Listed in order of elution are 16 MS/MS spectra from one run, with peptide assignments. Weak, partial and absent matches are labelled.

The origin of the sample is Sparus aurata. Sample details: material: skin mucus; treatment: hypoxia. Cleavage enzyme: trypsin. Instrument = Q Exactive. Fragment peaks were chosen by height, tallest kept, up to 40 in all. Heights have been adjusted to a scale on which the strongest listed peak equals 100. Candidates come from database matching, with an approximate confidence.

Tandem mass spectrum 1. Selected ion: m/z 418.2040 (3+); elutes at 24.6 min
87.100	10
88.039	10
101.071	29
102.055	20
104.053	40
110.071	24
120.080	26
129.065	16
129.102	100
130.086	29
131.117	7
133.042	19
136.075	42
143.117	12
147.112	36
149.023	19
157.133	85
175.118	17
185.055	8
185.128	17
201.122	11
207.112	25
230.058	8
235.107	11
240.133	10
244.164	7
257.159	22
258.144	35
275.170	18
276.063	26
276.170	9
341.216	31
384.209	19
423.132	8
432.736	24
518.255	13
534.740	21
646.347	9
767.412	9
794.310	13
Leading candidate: ALC[+57.0215]DFKQDQK - 99%
Elemental formula: C53H85N15O18S; Backbone bonds with an ion: 5 of 9; Protein match: Desmoplakin (DSP, A0A671Y523)
Assignments:
87.100	10	none
88.039	10	immonium D
101.071	29	immonium Q
102.055	20	none
104.053	40	none
110.071	24	none
120.080	26	immonium F
129.065	16	none
129.102	100	y_1-H2O+
130.086	29	y_1-NH3+
131.117	7	none
133.042	19	immonium C(cam)
136.075	42	none
143.117	12	none
147.112	36	y_1+
149.023	19	none
157.133	85	a_2+
175.118	17	none
185.055	8	none
185.128	17	b_2+
201.122	11	none
207.112	25	none
230.058	8	none
235.107	11	none
240.133	10	none
244.164	7	none
257.159	22	y_2-H2O+
258.144	35	y_2-NH3+
275.170	18	y_2+
276.063	26	none
276.170	9	none
341.216	31	none
384.209	19	none
423.132	8	internal C[+57.0215]DF
432.736	24	none
518.255	13	y_4+
534.740	21	y_8++
646.347	9	y_5+
767.412	9	none
794.310	13	none

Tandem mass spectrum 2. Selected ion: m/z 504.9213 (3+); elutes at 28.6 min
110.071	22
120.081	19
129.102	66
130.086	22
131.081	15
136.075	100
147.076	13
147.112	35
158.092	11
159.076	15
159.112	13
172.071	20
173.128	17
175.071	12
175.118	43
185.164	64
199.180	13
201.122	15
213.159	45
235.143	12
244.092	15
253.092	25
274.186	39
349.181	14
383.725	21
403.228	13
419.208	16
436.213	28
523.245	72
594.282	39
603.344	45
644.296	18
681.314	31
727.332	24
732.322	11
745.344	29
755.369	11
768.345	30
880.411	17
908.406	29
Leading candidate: VLLSSSSASSASSSSR - 99%
Elemental formula: C59H105N19O27; Backbone bonds with an ion: 8 of 15; Protein match: Desmoplakin b (LOC115591463, A0A671W225)
Assignments:
110.071	22	none
120.081	19	none
129.102	66	none
130.086	22	none
131.081	15	none
136.075	100	none
147.076	13	none
147.112	35	none
158.092	11	y_1-NH3+
159.076	15	none
159.112	13	none
172.071	20	none
173.128	17	none
175.071	12	none
175.118	43	y_1+
185.164	64	a_2+
199.180	13	none
201.122	15	none
213.159	45	b_2+
235.143	12	none
244.092	15	none
253.092	25	none
274.186	39	none
349.181	14	y_3+
383.725	21	none
403.228	13	none
419.208	16	none
436.213	28	y_4+
523.245	72	y_5+
594.282	39	y_6+
603.344	45	none
644.296	18	none
681.314	31	y_7+
727.332	24	none
732.322	11	none
745.344	29	none
755.369	11	none
768.345	30	y_8+
880.411	17	none
908.406	29	y_10-H2O+

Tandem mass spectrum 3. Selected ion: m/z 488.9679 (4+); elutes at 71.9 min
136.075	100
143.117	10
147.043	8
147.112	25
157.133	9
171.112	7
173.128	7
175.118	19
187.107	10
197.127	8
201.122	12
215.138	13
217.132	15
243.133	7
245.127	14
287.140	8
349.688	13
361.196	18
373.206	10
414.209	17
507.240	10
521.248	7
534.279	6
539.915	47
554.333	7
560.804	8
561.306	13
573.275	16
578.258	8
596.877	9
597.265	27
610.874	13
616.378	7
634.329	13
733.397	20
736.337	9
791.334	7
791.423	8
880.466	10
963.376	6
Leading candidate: YGDFRADDADEFGYRR - 90%
Elemental formula: C85H117N25O29; Backbone bonds with an ion: 7 of 15; Protein match: Staphylococcal nuclease domain-containing protein (SND1, A0A671Z3A8)
Assignments:
136.075	100	immonium Y
143.117	10	none
147.043	8	none
147.112	25	none
157.133	9	none
171.112	7	none
173.128	7	none
175.118	19	y_1+
187.107	10	none
197.127	8	none
201.122	12	none
215.138	13	none
217.132	15	none
243.133	7	none
245.127	14	none
287.140	8	none
349.688	13	y_5++
361.196	18	none
373.206	10	none
414.209	17	y_6++
507.240	10	y_8++
521.248	7	none
534.279	6	y_4-NH3+
539.915	47	y_13+++
554.333	7	none
560.804	8	none
561.306	13	none
573.275	16	none
578.258	8	y_14+++
596.877	9	none
597.265	27	y_15+++
610.874	13	none
616.378	7	none
634.329	13	none
733.397	20	none
736.337	9	none
791.334	7	none
791.423	8	none
880.466	10	none
963.376	6	none

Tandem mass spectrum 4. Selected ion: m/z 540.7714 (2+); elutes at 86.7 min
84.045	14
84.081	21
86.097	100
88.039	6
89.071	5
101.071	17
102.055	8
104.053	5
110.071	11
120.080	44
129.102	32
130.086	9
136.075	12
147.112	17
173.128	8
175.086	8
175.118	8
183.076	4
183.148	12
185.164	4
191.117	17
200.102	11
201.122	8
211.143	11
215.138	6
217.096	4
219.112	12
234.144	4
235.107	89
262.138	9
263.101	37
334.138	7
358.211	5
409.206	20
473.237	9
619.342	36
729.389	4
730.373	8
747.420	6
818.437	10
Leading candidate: DFAQPIFDK - 99%
Elemental formula: C51H73N11O15; Backbone bonds with an ion: 6 of 8; Protein match: D-arabinitol 2-dehydrogenase [ribulose-forming] (zgc:113054, A0A671XF61)
Assignments:
84.045	14	immonium Q-NH3
84.081	21	immonium K-NH3
86.097	100	immonium L/I
88.039	6	a_1+
89.071	5	none
101.071	17	immonium Q
102.055	8	none
104.053	5	none
110.071	11	none
120.080	44	immonium F
129.102	32	y_1-H2O+
130.086	9	y_1-NH3+
136.075	12	none
147.112	17	y_1+
173.128	8	none
175.086	8	none
175.118	8	none
183.076	4	none
183.148	12	internal PI-CO
185.164	4	none
191.117	17	internal FA-CO
200.102	11	internal AQ
201.122	8	none
211.143	11	internal PI
215.138	6	none
217.096	4	none
219.112	12	internal FA
234.144	4	none
235.107	89	a_2+
262.138	9	y_2+
263.101	37	b_2+
334.138	7	b_3+
358.211	5	internal PIF
409.206	20	y_3+
473.237	9	internal PIFD
619.342	36	y_5+
729.389	4	y_6-H2O+
730.373	8	y_6-NH3+
747.420	6	none
818.437	10	y_7+

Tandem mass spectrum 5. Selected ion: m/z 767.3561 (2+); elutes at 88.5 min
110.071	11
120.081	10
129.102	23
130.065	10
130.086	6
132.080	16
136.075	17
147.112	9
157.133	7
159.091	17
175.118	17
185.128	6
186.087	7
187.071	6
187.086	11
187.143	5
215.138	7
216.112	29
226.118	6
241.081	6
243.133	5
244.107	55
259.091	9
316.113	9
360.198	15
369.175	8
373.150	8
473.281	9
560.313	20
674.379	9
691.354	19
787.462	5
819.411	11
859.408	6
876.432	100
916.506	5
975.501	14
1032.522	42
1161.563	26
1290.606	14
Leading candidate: GWEEGVGQMSLGQR - 99%
Elemental formula: C64H100N20O22S; Backbone bonds with an ion: 11 of 13; Protein match: peptidylprolyl isomerase (FKBP1B, A0A671UJ52)
Assignments:
110.071	11	none
120.081	10	none
129.102	23	none
130.065	10	none
130.086	6	none
132.080	16	none
136.075	17	none
147.112	9	none
157.133	7	none
159.091	17	immonium W
175.118	17	y_1+
185.128	6	none
186.087	7	internal GQ
187.071	6	internal EG
187.086	11	none
187.143	5	none
215.138	7	none
216.112	29	a_2+
226.118	6	none
241.081	6	internal EE-H2O
243.133	5	none
244.107	55	b_2+
259.091	9	internal EE
316.113	9	internal EEG
360.198	15	y_3+
369.175	8	none
373.150	8	b_3+
473.281	9	y_4+
560.313	20	y_5+
674.379	9	none
691.354	19	y_6+
787.462	5	none
819.411	11	y_7+
859.408	6	y_8-NH3+
876.432	100	y_8+
916.506	5	none
975.501	14	y_9+
1032.522	42	y_10+
1161.563	26	y_11+
1290.606	14	y_12+

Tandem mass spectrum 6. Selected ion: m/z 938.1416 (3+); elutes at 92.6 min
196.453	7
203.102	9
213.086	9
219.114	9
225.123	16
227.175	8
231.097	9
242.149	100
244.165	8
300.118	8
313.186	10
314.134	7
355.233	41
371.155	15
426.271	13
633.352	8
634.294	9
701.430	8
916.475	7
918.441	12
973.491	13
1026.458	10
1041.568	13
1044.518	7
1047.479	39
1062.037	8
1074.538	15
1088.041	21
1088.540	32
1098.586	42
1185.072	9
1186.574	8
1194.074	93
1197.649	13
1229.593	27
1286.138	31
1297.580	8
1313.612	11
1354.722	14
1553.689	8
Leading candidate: IQIAPDSGGMPDRSVTLTGGPESIQSAK - 90%
Elemental formula: C118H198N34O43S; Backbone bonds with an ion: 9 of 27; Protein match: Far upstream element (FUSE) binding protein 1 (FUBP1, A0A671VBB2)
Assignments:
196.453	7	none
203.102	9	none
213.086	9	internal PD
219.114	9	none
225.123	16	b_2-NH3+
227.175	8	none
231.097	9	none
242.149	100	b_2+
244.165	8	none
300.118	8	internal PDS
313.186	10	internal QIA
314.134	7	internal PES
355.233	41	b_3+
371.155	15	internal APDS
426.271	13	b_4+
633.352	8	y_6+
634.294	9	none
701.430	8	none
916.475	7	y_9+
918.441	12	none
973.491	13	y_10+
1026.458	10	none
1041.568	13	none
1044.518	7	y_21++
1047.479	39	none
1062.037	8	none
1074.538	15	y_11+
1088.041	21	y_22++
1088.540	32	y_22++ isotope
1098.586	42	none
1185.072	9	y_24-H2O++
1186.574	8	none
1194.074	93	y_24++
1197.649	13	none
1229.593	27	y_25++
1286.138	31	y_26++
1297.580	8	none
1313.612	11	none
1354.722	14	none
1553.689	8	none

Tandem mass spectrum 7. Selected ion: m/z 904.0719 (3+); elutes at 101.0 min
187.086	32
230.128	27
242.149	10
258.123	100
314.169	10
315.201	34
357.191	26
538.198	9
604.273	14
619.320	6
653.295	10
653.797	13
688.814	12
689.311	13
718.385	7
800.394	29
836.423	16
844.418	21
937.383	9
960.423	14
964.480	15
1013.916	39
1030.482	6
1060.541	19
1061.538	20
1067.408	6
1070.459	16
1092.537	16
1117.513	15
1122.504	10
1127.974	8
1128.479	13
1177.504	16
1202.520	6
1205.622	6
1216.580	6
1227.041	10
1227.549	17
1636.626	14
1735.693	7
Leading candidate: AWVVDLPGHVC[+57.0215]GGC[+57.0215]GGQC[+57.0215]PVC[+57.0215]EPAK - 99%
Elemental formula: C114H176N34O35S4; Backbone bonds with an ion: 12 of 24; Protein match: Fc gamma binding protein (FCGBP, A0A671TVG4)
Assignments:
187.086	32	none
230.128	27	a_2+
242.149	10	none
258.123	100	b_2+
314.169	10	internal VVD
315.201	34	y_3+
357.191	26	b_3+
538.198	9	none
604.273	14	y_5+
619.320	6	none
653.295	10	none
653.797	13	none
688.814	12	none
689.311	13	none
718.385	7	none
800.394	29	y_7+
836.423	16	none
844.418	21	none
937.383	9	none
960.423	14	y_8+
964.480	15	none
1013.916	39	y_19++
1030.482	6	none
1060.541	19	none
1061.538	20	none
1067.408	6	none
1070.459	16	y_20++
1092.537	16	none
1117.513	15	none
1122.504	10	none
1127.974	8	y_21++
1128.479	13	y_10-NH3+
1177.504	16	y_22++
1202.520	6	y_11+
1205.622	6	none
1216.580	6	b_11-H2O+
1227.041	10	y_23++
1227.549	17	y_23++ isotope
1636.626	14	y_15+
1735.693	7	y_16+

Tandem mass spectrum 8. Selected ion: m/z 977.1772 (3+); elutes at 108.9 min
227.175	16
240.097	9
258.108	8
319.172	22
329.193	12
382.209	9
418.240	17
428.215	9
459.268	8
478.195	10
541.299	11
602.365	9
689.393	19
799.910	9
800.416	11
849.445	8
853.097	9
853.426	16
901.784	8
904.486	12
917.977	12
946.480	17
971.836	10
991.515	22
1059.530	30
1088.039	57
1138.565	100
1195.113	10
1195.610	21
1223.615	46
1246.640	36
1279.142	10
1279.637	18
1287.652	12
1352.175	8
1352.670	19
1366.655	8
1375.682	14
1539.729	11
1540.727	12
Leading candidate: ILEQGITGPEGHVLSRPEEVEAEAVNR - 90%
Elemental formula: C125H205N37O44; Backbone bonds with an ion: 12 of 26; Protein match: Dihydropyrimidinase like 2b (DPYSL2, A0A671Z2J7)
Assignments:
227.175	16	b_2+
240.097	9	internal EQ-H2O
258.108	8	internal EQ
319.172	22	none
329.193	12	none
382.209	9	none
418.240	17	none
428.215	9	internal LEQG
459.268	8	y_4+
478.195	10	none
541.299	11	b_5+
602.365	9	none
689.393	19	none
799.910	9	y_14++
800.416	11	y_14++ isotope
849.445	8	y_15++
853.097	9	none
853.426	16	none
901.784	8	y_25+++
904.486	12	none
917.977	12	y_16++
946.480	17	y_17++
971.836	10	none
991.515	22	none
1059.530	30	y_19++
1088.039	57	y_20++
1138.565	100	y_21++
1195.113	10	y_22++
1195.610	21	y_22++ isotope
1223.615	46	y_23++
1246.640	36	none
1279.142	10	y_24-NH3++
1279.637	18	y_24-NH3++ isotope
1287.652	12	y_24++
1352.175	8	y_25++
1352.670	19	y_25++ isotope
1366.655	8	none
1375.682	14	none
1539.729	11	none
1540.727	12	none

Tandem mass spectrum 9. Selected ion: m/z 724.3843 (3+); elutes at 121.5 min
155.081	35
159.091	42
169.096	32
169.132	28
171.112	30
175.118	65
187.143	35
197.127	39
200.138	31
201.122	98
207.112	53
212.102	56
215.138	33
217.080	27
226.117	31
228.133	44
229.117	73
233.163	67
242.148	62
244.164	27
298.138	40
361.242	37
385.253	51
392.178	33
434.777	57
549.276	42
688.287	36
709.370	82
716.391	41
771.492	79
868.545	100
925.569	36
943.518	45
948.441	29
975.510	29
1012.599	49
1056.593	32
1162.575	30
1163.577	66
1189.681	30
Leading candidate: FIKWDEEPNSGPPTLVTLK - 90%
Elemental formula: C101H155N23O30; Backbone bonds with an ion: 6 of 18; Protein match: 1-phosphatidylinositol 4,5-bisphosphate phosphodiesterase (PLCB3, A0A671Z142)
Assignments:
155.081	35	none
159.091	42	immonium W
169.096	32	none
169.132	28	none
171.112	30	none
175.118	65	none
187.143	35	none
197.127	39	none
200.138	31	none
201.122	98	none
207.112	53	none
212.102	56	none
215.138	33	none
217.080	27	none
226.117	31	none
228.133	44	none
229.117	73	none
233.163	67	a_2+
242.148	62	none
244.164	27	none
298.138	40	none
361.242	37	y_3+
385.253	51	none
392.178	33	none
434.777	57	y_8++
549.276	42	none
688.287	36	none
709.370	82	none
716.391	41	none
771.492	79	y_7+
868.545	100	y_8+
925.569	36	y_9+
943.518	45	none
948.441	29	b_7+
975.510	29	none
1012.599	49	y_10+
1056.593	32	none
1162.575	30	none
1163.577	66	none
1189.681	30	none

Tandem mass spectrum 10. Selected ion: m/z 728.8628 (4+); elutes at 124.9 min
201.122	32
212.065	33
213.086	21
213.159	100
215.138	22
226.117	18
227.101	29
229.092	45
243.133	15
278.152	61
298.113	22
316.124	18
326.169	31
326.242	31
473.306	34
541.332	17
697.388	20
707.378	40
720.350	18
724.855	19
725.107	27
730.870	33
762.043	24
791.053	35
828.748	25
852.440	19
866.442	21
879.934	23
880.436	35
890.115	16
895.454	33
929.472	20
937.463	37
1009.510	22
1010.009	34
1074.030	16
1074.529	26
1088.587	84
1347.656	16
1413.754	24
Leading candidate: NNSLLSHESEVNKLQEEGDRLIEMK - 90%
Elemental formula: C121H202N36O45S; Backbone bonds with an ion: 10 of 24; Protein match: Envoplakin a (evpla, A0A671YGU6)
Assignments:
201.122	32	none
212.065	33	b_2-NH3+
213.086	21	none
213.159	100	none
215.138	22	none
226.117	18	none
227.101	29	none
229.092	45	b_2+
243.133	15	none
278.152	61	y_2+
298.113	22	b_3-H2O+
316.124	18	b_3+
326.169	31	none
326.242	31	none
473.306	34	none
541.332	17	none
697.388	20	none
707.378	40	none
720.350	18	none
724.855	19	none
725.107	27	none
730.870	33	y_12++
762.043	24	y_19+++
791.053	35	y_20+++
828.748	25	y_21+++
852.440	19	none
866.442	21	y_22+++
879.934	23	none
880.436	35	none
890.115	16	none
895.454	33	y_23+++
929.472	20	none
937.463	37	none
1009.510	22	y_17++
1010.009	34	y_17++ isotope
1074.030	16	y_18++
1074.529	26	y_18++ isotope
1088.587	84	none
1347.656	16	y_11+
1413.754	24	none

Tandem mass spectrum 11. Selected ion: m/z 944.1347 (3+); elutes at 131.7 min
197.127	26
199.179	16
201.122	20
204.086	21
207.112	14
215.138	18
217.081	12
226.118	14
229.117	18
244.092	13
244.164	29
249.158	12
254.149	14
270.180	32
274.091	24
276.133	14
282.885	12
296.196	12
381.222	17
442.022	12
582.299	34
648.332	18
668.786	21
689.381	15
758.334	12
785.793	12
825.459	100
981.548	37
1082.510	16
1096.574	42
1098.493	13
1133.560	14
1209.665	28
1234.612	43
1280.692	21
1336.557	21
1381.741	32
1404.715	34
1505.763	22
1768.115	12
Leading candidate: DTSDKPADSSFQGITALDGVPFSLHPK - 90%
Elemental formula: C125H192N32O43; Backbone bonds with an ion: 10 of 26; Protein match: Multivesicular body subunit 12A (mvb12a, A0A671WEV6)
Assignments:
197.127	26	internal VP
199.179	16	none
201.122	20	internal SL
204.086	21	none
207.112	14	none
215.138	18	internal IT
217.081	12	b_2+
226.118	14	none
229.117	18	internal LD
244.092	13	none
244.164	29	y_2+
249.158	12	none
254.149	14	internal GVP
270.180	32	none
274.091	24	none
276.133	14	internal FQ
282.885	12	none
296.196	12	none
381.222	17	y_3+
442.022	12	none
582.299	34	internal PFSLH
648.332	18	none
668.786	21	b_13++
689.381	15	none
758.334	12	none
785.793	12	none
825.459	100	y_7+
981.548	37	y_9+
1082.510	16	none
1096.574	42	y_10+
1098.493	13	none
1133.560	14	none
1209.665	28	y_11+
1234.612	43	none
1280.692	21	y_12+
1336.557	21	b_13+
1381.741	32	y_13+
1404.715	34	none
1505.763	22	none
1768.115	12	none

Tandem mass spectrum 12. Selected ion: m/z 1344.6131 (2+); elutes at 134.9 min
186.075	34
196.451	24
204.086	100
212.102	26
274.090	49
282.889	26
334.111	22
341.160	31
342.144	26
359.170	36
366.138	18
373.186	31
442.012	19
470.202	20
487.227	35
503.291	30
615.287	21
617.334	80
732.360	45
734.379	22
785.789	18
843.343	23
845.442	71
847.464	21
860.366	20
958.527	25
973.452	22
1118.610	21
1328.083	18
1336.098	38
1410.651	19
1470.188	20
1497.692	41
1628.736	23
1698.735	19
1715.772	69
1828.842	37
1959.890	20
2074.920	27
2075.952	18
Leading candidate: NPFQQNMLSMSEC[+57.0215]YILDNGGNKK - 99%
Elemental formula: C113H178N32O38S3; Backbone bonds with an ion: 15 of 22; Protein match: Scinderin like a (scinla, A0A671V506)
Assignments:
186.075	34	none
196.451	24	none
204.086	100	none
212.102	26	b_2+
274.090	49	none
282.889	26	none
334.111	22	none
341.160	31	b_3-H2O+
342.144	26	b_3-NH3+
359.170	36	b_3+
366.138	18	none
373.186	31	internal PFQ
442.012	19	none
470.202	20	b_4-NH3+
487.227	35	b_4+
503.291	30	y_5+
615.287	21	b_5+
617.334	80	y_6+
732.360	45	y_7+
734.379	22	none
785.789	18	none
843.343	23	b_7-NH3+
845.442	71	y_8+
847.464	21	none
860.366	20	b_7+
958.527	25	y_9+
973.452	22	b_8+
1118.610	21	none
1328.083	18	none
1336.098	38	precursor-NH3++
1410.651	19	y_12+
1470.188	20	none
1497.692	41	y_13+
1628.736	23	y_14+
1698.735	19	y_15-NH3+
1715.772	69	y_15+
1828.842	37	y_16+
1959.890	20	y_17+
2074.920	27	none
2075.952	18	none

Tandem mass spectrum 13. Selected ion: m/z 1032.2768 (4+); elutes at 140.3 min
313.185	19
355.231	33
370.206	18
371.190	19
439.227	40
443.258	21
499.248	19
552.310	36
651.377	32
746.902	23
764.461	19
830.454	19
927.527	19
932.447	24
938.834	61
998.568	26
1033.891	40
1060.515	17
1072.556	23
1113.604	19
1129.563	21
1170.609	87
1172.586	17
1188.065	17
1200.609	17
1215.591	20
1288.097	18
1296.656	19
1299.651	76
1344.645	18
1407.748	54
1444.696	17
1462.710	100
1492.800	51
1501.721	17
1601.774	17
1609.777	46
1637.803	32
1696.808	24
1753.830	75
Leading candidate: IQLEQQLASINSLLEASQTKKEEDNDQGNAAELEQLK - 90%
Elemental formula: C173H289N49O67; Backbone bonds with an ion: 11 of 36; Protein match: Ribosome binding protein 1a (RRBP1, A0A671YV38)
Assignments:
313.185	19	none
355.231	33	b_3+
370.206	18	none
371.190	19	none
439.227	40	none
443.258	21	none
499.248	19	none
552.310	36	none
651.377	32	none
746.902	23	none
764.461	19	none
830.454	19	y_7+
927.527	19	none
932.447	24	none
938.834	61	none
998.568	26	none
1033.891	40	none
1060.515	17	none
1072.556	23	y_10+
1113.604	19	none
1129.563	21	y_31+++
1170.609	87	none
1172.586	17	none
1188.065	17	y_21++
1200.609	17	y_11+
1215.591	20	none
1288.097	18	y_23++
1296.656	19	none
1299.651	76	none
1344.645	18	y_24++
1407.748	54	none
1444.696	17	y_26++
1462.710	100	none
1492.800	51	none
1501.721	17	y_27++
1601.774	17	y_29++
1609.777	46	none
1637.803	32	none
1696.808	24	none
1753.830	75	none

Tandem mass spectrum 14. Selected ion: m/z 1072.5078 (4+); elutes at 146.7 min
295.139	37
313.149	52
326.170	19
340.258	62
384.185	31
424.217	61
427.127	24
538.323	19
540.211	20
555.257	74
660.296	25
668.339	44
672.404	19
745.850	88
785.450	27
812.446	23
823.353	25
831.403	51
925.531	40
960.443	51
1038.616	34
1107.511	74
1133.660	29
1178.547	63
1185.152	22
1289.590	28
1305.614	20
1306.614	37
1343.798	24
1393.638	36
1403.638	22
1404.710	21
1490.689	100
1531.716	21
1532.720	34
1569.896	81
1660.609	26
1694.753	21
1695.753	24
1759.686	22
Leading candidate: LLLLSEQQLVDC[+57.0215]AQDFNNHGC[+57.0215]NGGLPSQAFEYIMYNK - 90%
Elemental formula: C187H284N50O60S3; Backbone bonds with an ion: 13 of 36; Protein match: Pro-cathepsin H (CTSH, A0A671XIB6)
Assignments:
295.139	37	internal PSQ-H2O
313.149	52	internal PSQ
326.170	19	none
340.258	62	b_3+
384.185	31	internal PSQA
424.217	61	y_3+
427.127	24	none
538.323	19	none
540.211	20	none
555.257	74	y_4+
660.296	25	internal PSQAFE
668.339	44	y_5+
672.404	19	none
745.850	88	y_12++
785.450	27	none
812.446	23	none
823.353	25	none
831.403	51	y_6+
925.531	40	b_8+
960.443	51	y_7+
1038.616	34	b_9+
1107.511	74	y_8+
1133.660	29	none
1178.547	63	y_9+
1185.152	22	none
1289.590	28	y_10-NH3+
1305.614	20	none
1306.614	37	y_10+
1343.798	24	none
1393.638	36	y_11+
1403.638	22	none
1404.710	21	none
1490.689	100	y_12+
1531.716	21	none
1532.720	34	none
1569.896	81	none
1660.609	26	none
1694.753	21	none
1695.753	24	none
1759.686	22	none

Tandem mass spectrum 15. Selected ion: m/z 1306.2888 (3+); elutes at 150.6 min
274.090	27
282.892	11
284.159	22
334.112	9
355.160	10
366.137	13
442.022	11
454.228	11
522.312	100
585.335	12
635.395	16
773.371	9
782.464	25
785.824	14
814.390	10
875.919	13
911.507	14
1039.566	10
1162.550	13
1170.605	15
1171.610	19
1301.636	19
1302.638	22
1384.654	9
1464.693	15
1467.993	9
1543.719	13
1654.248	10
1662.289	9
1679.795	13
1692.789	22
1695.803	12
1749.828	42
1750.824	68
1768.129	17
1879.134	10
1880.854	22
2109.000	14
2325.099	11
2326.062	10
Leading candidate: STLQETTAEGMQTTLNTNLM[+15.9949]GPMYM[+15.9949]TQEFLPHLR - 20%; or STLQETTAEGMQTTLNTNLM[+15.9949]GPM[+15.9949]YMTQEFLPHLR - 20%; or STLQETTAEGMQTTLNTNLMGPM[+15.9949]YM[+15.9949]TQEFLPHLR - 15%
The doubt is over which residue is modified.
Assignments (best match):
274.090	27	none
282.892	11	none
284.159	22	b_3-H2O+
334.112	9	none
355.160	10	none
366.137	13	none
442.022	11	none
454.228	11	none
522.312	100	y_4+
585.335	12	none
635.395	16	y_5+
773.371	9	none
782.464	25	y_6+
785.824	14	none
814.390	10	b_8-H2O+
875.919	13	none
911.507	14	y_7+
1039.566	10	y_8+
1162.550	13	none
1170.605	15	none
1171.610	19	none
1301.636	19	none
1302.638	22	none
1384.654	9	y_23++
1464.693	15	none
1467.993	9	none
1543.719	13	none
1654.248	10	none
1662.289	9	none
1679.795	13	y_29++
1692.789	22	none
1695.803	12	none
1749.828	42	none
1750.824	68	none
1768.129	17	none
1879.134	10	none
1880.854	22	none
2109.000	14	none
2325.099	11	y_19+
2326.062	10	none

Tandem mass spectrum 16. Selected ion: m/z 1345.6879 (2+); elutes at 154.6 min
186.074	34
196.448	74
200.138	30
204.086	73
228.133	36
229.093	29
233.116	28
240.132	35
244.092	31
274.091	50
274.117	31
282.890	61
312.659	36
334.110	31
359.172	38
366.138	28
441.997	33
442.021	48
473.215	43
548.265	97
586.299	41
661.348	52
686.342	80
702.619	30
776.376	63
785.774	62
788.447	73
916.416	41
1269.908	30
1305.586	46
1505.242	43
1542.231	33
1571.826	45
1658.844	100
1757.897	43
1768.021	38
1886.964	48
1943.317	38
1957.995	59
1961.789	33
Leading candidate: NLMNLFAEVSAENDQLLSQLEIAK - 90%
Elemental formula: C117H192N30O40S; Backbone bonds with an ion: 9 of 23; Protein match: Envoplakin-like (LOC115575925, A0A671U1Y1)
Assignments:
186.074	34	none
196.448	74	none
200.138	30	a_2+
204.086	73	none
228.133	36	b_2+
229.093	29	none
233.116	28	none
240.132	35	none
244.092	31	none
274.091	50	none
274.117	31	none
282.890	61	none
312.659	36	none
334.110	31	none
359.172	38	b_3+
366.138	28	none
441.997	33	none
442.021	48	none
473.215	43	b_4+
548.265	97	none
586.299	41	b_5+
661.348	52	none
686.342	80	none
702.619	30	none
776.376	63	none
785.774	62	none
788.447	73	y_7+
916.416	41	b_8-NH3+
1269.908	30	none
1305.586	46	none
1505.242	43	none
1542.231	33	none
1571.826	45	y_14+
1658.844	100	y_15+
1757.897	43	none
1768.021	38	none
1886.964	48	y_17+
1943.317	38	none
1957.995	59	y_18+
1961.789	33	none